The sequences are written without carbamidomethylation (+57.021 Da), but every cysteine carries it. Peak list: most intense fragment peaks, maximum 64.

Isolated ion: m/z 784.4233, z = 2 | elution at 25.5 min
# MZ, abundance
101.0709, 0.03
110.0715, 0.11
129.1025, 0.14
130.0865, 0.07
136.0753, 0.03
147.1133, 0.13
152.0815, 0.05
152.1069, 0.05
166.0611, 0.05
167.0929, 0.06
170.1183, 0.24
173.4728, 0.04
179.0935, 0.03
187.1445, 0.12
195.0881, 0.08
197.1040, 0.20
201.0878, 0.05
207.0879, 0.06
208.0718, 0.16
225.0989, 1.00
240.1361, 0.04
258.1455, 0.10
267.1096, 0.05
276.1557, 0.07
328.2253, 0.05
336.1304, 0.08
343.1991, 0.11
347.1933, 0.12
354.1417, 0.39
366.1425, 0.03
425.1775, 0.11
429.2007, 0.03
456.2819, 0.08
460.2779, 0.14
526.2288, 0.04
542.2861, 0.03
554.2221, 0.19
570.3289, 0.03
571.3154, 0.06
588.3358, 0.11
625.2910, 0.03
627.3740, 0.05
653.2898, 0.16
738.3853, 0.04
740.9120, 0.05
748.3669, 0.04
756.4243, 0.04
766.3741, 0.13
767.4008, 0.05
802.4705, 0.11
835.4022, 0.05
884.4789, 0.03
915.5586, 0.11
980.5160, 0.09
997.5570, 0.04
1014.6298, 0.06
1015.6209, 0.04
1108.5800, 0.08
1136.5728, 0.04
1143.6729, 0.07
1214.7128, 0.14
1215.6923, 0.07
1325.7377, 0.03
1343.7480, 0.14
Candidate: SHEAEVLK(hib)QLAEK (90%)
PTMs: hydroxyisobutyrylation on K8; Elemental formula: C68H114N18O24; Theoretical neutral mass: 1566.8253 Da; Backbone bonds with an ion: 12 of 12; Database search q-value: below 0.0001; Protein match: Stathmin (Stmn1, P54227); Residues: 63-75; Species: Mus musculus
Peak annotations:
m/z 101.07: Q immonium
m/z 110.07: H immonium
m/z 129.10: y1-H2O
m/z 130.09: y1-NH3
m/z 147.11: y1
m/z 197.10: a2
m/z 201.09: internal-EA
m/z 207.09: b2-H2O
m/z 225.10: b2
m/z 258.15: y2-H2O
m/z 267.11: internal-HE
m/z 276.16: y2
m/z 328.23: internal-LK(hib)
m/z 336.13: b3-H2O
m/z 343.20: internal-K(hib)Q
m/z 347.19: y3
m/z 354.14: b3
m/z 425.18: b4
m/z 429.20: internal-EAEV
m/z 456.28: internal-LK(hib)Q
m/z 460.28: y4
m/z 526.23: a5
m/z 554.22: b5
m/z 570.33: y5-H2O
m/z 571.32: y5-NH3
m/z 588.34: y5
m/z 653.29: b6
m/z 738.39: a7
m/z 740.91: y12++
m/z 748.37: b7-H2O
m/z 766.37: b7
m/z 802.47: y6
m/z 915.56: y7
m/z 980.52: b8
m/z 1014.63: y8
m/z 1108.58: b9
m/z 1143.67: y9
m/z 1214.71: y10
m/z 1325.74: y11-H2O
m/z 1343.75: y11

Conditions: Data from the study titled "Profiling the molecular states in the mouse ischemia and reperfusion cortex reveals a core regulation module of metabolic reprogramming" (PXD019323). Sample origin: Mus musculus. Proteins were digested with trypsin. Fragmentation by HCD; spectra measured on Q Exactive Plus.